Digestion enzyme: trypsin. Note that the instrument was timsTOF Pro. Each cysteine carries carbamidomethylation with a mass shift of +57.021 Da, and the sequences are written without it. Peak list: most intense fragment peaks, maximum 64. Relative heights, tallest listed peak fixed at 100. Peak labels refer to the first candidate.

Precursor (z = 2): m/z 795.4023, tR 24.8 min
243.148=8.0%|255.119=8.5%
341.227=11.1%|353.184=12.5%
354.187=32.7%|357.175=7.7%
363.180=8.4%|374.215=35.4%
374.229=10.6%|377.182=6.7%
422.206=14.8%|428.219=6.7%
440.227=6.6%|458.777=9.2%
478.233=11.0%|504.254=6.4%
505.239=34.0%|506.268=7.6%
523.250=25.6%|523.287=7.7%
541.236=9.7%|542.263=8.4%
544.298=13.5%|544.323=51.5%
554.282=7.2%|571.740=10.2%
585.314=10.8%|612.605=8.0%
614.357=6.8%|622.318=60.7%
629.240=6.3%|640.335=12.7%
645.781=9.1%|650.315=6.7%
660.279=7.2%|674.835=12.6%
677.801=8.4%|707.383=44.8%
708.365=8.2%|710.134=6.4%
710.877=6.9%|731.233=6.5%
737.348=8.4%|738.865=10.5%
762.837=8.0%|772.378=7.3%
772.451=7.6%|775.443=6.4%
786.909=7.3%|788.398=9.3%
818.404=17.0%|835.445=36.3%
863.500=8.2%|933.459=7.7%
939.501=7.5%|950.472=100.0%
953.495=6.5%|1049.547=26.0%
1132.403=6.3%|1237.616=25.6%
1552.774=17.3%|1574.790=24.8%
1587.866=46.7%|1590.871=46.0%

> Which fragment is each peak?
  353.184 b3
  374.215 y3
  422.206 b4-H2O
  523.250 b5-H2O
  544.323 y5
  622.318 b6-H2O
  640.335 b6
  674.835 y12-NH3²⁺
  707.383 y6
  737.348 b7-H2O
  818.404 y7-NH3
  835.445 y7
  933.459 y8-NH3
  950.472 y8
  1049.547 y9
  1237.616 y11

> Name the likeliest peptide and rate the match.
[-17.0265]-QLQSTVDQYGIAQR, 0.99